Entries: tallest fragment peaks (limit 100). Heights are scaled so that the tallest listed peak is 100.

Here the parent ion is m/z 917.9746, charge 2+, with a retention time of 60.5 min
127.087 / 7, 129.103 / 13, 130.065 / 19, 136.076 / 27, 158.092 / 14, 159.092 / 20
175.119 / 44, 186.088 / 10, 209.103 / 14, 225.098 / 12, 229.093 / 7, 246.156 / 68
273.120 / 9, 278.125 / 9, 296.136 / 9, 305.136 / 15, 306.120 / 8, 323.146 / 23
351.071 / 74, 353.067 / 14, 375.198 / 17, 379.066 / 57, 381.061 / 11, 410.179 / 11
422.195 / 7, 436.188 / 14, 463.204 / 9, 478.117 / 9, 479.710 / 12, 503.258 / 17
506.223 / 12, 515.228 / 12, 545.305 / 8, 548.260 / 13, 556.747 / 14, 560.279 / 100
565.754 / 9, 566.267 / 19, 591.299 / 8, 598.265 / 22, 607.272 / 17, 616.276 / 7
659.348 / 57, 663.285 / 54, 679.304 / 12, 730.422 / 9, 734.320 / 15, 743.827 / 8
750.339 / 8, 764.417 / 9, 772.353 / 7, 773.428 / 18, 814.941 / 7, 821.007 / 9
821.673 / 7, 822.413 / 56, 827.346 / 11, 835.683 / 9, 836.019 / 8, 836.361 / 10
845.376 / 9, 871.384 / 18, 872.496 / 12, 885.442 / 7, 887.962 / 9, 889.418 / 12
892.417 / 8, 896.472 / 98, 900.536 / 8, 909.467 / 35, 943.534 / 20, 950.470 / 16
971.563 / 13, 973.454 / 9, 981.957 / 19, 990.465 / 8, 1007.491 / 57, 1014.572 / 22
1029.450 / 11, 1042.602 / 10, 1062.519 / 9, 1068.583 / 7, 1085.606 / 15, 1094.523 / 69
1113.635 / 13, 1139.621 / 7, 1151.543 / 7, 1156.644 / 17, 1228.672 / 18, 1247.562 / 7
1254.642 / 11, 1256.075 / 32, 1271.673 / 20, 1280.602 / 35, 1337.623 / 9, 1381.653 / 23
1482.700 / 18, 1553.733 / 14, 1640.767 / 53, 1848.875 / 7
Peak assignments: 136.076 [imm(Y)] | 158.092 [y1-17] | 175.119 [y1] | 273.120 [internal TGN] | 375.198 [y3] | 545.305 [y5] | 560.279 [b12^2] | 679.304 [b6] | 750.339 [b7] | 773.428 [y7] | 822.413 [b17-17^2] | 872.496 [y8] | 892.417 [b9] | 909.467 [prec-17^2] | 943.534 [y9] | 1014.572 [y10] | 1062.519 [b11] | 1068.583 [y11-17] | 1085.606 [y11] | 1139.621 [y12-17] | 1156.644 [y12] | 1254.642 [y13-17] | 1271.673 [y13]
Likeliest peptide: YTGNKDAAAAVGK[Carbamyl]AVAER
How sure: 80%
Lower-ranked matches: none close
Neutral mass: 1833.935 Da

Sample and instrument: Digestion of the proteins employed trypsin. Note that the data were acquired on Q Exactive HF with HCD fragmentation.